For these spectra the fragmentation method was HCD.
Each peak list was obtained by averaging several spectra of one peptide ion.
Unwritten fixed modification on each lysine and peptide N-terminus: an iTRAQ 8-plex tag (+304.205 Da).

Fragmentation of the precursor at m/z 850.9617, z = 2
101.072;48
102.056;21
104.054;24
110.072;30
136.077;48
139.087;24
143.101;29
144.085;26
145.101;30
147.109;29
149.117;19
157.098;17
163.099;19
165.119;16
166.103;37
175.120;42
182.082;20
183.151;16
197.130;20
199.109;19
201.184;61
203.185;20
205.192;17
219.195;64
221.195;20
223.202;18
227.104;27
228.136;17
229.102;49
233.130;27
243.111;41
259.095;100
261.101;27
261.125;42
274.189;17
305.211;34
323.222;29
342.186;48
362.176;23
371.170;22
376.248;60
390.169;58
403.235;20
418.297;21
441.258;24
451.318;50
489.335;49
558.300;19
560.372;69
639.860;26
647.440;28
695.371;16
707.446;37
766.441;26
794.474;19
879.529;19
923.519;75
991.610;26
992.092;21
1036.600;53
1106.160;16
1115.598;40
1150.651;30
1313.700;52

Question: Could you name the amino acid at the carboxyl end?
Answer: Y = tyrosine.

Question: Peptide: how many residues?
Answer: 12 residues long.

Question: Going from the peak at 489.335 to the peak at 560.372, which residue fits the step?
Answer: The residue matching the gap of 71.037 is alanine (A), residue mass 71.037.

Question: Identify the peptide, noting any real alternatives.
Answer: ALAFSEINQQLY
Estimated confidence: confident, 99%

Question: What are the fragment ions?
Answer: y(1) (182.082), b(1) (376.248), b(2) (489.335), b(3) (560.372), b(4) (707.446), b(5) (794.474), b(6) (923.519), b(7) (1036.600), b(8) (1150.651), internal NQQ (371.170), immonium Q (101.072), immonium E (102.056), immonium Y (136.077), intact tag (305.211)